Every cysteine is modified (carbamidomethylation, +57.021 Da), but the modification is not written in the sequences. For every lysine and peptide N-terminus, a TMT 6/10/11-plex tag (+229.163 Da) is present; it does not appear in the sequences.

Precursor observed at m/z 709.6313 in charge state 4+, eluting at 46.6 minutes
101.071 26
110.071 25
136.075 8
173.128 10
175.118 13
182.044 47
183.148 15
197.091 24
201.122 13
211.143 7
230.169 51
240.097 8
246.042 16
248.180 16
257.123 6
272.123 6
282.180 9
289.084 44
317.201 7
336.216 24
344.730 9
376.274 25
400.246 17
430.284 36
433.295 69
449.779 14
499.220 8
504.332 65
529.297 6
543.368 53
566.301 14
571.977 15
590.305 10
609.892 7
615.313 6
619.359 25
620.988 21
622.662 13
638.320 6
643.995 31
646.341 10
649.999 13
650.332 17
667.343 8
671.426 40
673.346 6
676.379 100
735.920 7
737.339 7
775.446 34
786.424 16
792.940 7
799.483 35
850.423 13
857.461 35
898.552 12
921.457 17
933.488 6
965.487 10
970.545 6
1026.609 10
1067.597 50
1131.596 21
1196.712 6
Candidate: SLLQQVQLGHHNEM[Oxidation]SLVGDAGK (secure)
Modifications: oxidation on M14
Elemental formula: C116[13C]8H205N33[15N]2O38S
Monoisotopic mass: 2834.5115 Da
Precursor mass error: -5.4 ppm
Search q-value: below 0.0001
Species: Mus musculus
Neutral mass: 2834.496 Da
Peak assignments:
- imm(Q), 101.071
- imm(H), 110.071
- internal SL-CO, 173.128
- internal SL, 201.122
- cleaved tag, 230.169
- internal QQ, 257.123
- internal VGD, 272.123
- b1, 317.201
- y1, 376.274
- b2, 430.284
- y2, 433.295
- y3, 504.332
- b3, 543.368
- b13+++, 571.977
- y4, 619.359
- b14+++, 620.988
- b15+++, 649.999
- b15+++ isotope, 650.332
- b4, 671.426
- y5, 676.379
- b11++, 735.920
- y6, 775.446
- b12++, 792.940
- b5, 799.483
- b13++, 857.461
- b6, 898.552
- b15-H2O++, 965.487
- b7, 1026.609
- b9, 1196.712

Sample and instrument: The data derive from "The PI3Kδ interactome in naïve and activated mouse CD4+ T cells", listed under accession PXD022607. Sample species: Mus musculus. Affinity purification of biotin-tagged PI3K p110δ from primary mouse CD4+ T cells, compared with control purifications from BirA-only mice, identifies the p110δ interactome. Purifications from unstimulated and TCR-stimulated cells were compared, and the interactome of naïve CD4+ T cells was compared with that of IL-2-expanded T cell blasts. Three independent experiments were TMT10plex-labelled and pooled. The sample: material: CD4+ T cell blasts; extract: streptavidin affinity purification; mixed: p110δ-AviTag vs control pull-down, unstimulated vs TCR-stimulated. Proteins were cut into peptides with trypsin. Spectra from Q Exactive Plus, fragmentation method HCD.